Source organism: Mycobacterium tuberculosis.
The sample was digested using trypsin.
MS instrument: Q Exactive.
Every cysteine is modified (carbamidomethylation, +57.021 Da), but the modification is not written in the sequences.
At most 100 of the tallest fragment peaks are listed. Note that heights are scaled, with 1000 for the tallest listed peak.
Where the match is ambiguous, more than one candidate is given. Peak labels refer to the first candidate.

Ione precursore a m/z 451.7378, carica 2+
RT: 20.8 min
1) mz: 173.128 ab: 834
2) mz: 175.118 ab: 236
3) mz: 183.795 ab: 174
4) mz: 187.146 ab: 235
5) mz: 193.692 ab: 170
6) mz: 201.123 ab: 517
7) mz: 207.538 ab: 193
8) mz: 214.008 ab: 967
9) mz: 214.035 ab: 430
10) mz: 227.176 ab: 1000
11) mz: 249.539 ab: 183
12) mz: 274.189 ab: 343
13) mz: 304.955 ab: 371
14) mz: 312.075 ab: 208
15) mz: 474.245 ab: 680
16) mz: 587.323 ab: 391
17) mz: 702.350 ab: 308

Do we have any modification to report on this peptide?
No modifications to list.

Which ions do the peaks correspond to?
175.118 -> y1 +R | 474.245 -> y5 | 587.323 -> y6 +I | 702.350 -> y7 +D | 201.123 -> b2 +SL | 173.128 -> a2

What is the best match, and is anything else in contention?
{"SLDIAGNGR": 0.99}

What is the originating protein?
ESX-3 secretion system protein EccA3 (eccA3, P9WPI3), residues 565 to 573.

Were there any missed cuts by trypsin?
No site was missed.